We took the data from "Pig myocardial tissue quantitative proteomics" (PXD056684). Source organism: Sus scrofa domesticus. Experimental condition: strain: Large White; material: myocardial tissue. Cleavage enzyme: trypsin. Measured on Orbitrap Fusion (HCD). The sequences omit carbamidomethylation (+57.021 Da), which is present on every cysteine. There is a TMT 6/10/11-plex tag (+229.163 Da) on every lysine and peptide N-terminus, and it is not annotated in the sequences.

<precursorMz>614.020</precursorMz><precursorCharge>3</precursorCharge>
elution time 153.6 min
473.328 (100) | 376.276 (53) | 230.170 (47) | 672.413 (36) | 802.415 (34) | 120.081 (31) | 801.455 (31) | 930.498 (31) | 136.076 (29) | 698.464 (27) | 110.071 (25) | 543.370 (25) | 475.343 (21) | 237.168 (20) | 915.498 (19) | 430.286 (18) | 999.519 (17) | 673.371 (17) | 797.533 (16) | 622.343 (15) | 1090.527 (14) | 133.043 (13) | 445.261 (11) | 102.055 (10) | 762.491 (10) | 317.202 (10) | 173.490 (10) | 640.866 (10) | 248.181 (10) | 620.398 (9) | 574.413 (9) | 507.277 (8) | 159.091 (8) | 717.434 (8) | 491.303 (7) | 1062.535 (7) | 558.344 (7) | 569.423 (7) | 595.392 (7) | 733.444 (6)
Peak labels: [(475.34, "y2 +KV"), (574.41, "y3 +V"), (762.49, "y5 +ST"), (317.20, "b1 +S"), (445.26, "b2 +Q"), (558.34, "b3 +I"), (673.37, "b4 +D"), (802.42, "b5 +E"), (915.50, "b6 +L"), (102.06, "Imm-E"), (136.08, "Imm-Y"), (230.17, "intact tag")]
Call: SQIDELYSTVKV
Chance of being right: 99%
Modifications: only the fixed ones; Formula: C77[13C]8H140N16[15N]2O26; Intensity explained: 28%; Cleavages seen: 9 of 11; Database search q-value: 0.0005; Protein: Long-chain-fatty-acid--CoA ligase (ACSL1, A0A0B8S0C6); Position in protein: 688-699; Taxon: Sus scrofa; Precursor neutral mass: 1839.038 Da